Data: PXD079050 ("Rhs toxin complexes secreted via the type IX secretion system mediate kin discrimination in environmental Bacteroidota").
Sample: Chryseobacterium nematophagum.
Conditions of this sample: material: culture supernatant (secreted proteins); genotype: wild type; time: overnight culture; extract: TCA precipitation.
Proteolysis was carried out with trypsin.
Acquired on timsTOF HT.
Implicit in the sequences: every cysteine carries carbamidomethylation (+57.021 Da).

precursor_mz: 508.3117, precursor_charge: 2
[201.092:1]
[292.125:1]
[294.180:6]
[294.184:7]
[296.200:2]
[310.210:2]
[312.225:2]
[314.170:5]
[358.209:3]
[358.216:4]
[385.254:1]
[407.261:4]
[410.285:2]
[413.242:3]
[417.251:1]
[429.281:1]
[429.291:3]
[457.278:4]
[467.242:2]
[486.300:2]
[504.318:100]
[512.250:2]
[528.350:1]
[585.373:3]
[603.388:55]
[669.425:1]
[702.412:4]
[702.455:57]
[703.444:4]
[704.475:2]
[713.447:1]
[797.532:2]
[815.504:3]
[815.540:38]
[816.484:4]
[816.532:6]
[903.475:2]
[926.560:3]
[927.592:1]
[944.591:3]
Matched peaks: 294.18: y2 +FK, 407.26: y3 +I, 504.32: y4 +P, 603.39: y5 +V, 702.46: y6 +V, 815.54: y7 +I, 944.59: y8 +E, 314.17: b3 +AEI, 413.24: b4 +V, 926.56: y8-18, 310.21: int. VPI, 457.28: int. VPIF
Interpretation: AEIVVPIFK
Reliability: firm
Modifications: none; Formula: C50H82N10O12; Precursor error: -2.5 ppm; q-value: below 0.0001; Neutral mass: 1014.609 Da; Order taken from the database: F8-K9